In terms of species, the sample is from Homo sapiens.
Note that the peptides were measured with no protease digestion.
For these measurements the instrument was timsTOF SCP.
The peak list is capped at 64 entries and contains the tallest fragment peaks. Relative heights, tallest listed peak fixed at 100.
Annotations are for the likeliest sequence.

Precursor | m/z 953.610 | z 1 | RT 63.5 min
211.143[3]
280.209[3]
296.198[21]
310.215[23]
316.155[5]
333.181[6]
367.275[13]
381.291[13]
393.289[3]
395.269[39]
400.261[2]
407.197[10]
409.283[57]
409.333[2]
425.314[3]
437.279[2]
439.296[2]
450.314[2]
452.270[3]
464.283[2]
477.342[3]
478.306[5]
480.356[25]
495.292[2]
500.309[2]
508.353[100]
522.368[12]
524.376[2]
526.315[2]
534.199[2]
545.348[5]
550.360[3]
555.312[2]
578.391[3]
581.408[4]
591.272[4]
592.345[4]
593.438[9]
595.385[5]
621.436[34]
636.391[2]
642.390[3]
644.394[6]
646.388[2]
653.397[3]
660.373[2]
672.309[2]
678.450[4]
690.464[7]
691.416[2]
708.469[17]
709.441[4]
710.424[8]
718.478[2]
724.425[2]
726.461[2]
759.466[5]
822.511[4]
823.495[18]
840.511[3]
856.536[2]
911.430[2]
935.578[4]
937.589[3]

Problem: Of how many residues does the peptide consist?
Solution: Number of residues: 9.

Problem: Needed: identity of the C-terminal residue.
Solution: L/I = leucine or isoleucine.

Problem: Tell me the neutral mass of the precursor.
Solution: Mass (neutral) 952.603 Da, computed as (m/z − 1.00728) × 1.

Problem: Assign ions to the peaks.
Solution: y3 +SNI (333.18), y6 +VVI (644.39), y8 +PV (840.51), b2 +LP (211.14), b3 +V (310.22), b4 +V (409.28), b5 +V (508.35), b6 +I (621.44), b7 +S (708.47), b8 +N (822.51), y8-NH3 (823.50), b7-H2O (690.46), a4 (381.29), a5 (480.36), a6 (593.44), PVV internal (296.20), PVVV internal (395.27), PVVVIS internal (595.39)

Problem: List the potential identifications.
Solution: LPVVVISNI, probability 0.99

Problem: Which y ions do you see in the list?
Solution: y3, y6 and y8.

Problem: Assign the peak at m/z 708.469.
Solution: m/z 708.469 corresponds to b7, i.e. the first 7 residues (LPVVVIS), charge 1+.